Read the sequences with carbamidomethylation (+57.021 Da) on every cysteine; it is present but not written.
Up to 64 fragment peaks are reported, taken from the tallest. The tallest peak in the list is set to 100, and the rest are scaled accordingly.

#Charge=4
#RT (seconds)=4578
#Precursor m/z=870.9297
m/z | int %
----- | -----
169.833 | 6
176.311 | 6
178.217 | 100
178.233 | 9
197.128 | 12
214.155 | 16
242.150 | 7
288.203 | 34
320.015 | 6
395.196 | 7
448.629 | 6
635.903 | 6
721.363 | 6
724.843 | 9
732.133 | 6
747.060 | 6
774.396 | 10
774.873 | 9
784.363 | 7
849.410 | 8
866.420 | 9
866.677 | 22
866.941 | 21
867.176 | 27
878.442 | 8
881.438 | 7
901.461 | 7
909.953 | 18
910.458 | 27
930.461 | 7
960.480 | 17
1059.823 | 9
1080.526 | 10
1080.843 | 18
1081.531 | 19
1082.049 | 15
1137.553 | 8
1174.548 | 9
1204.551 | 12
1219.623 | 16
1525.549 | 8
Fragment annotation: 288.203 is y2, 784.363 is y6, 724.843 is y12^2, 881.438 is y15^2, 909.953 is y16^2, 960.480 is y17^2, 1081.531 is y18^2, 721.363 is y18^3, 1080.526 is y27^3, 242.150 is b2, 1174.548 is b10-NH3, 214.155 is a2, 866.420 is p-H2O^4, 866.677 is p-NH3^4, 910.458 is y16^2+i
Peptide: QLSSEELEQFQK[GG]TGTIVVEGHELHDEDIR
Reliability: 90%
Mods: a diglycine remnant of ubiquitin on K12
Elemental formula: C148H234N42O55
Intensity explained: 38%
Cleavages seen: 8 of 28
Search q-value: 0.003
Source protein: Isoleucine--tRNA ligase, cytoplasmic (IARS1, P41252)

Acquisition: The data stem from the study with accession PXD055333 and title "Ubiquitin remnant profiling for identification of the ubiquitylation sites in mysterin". Taxon: Homo sapiens. HEK293T lysates trypsin-digested; K-ε-GG ubiquitin remnant peptides enriched (PTMScan kit); EASY-nLC 1200 C18 120-min gradient; Orbitrap Fusion Lumos DDA, HCD 30%. Sample conditions: strain: HEK293T; material: cells; genotype: mysterin RING finger mutant (H4014N) overexpression; extract: K-ε-GG ubiquitin remnant peptide enrichment. The enzyme used for digestion was trypsin. Fragmentation by HCD; spectra measured on Orbitrap Fusion Lumos.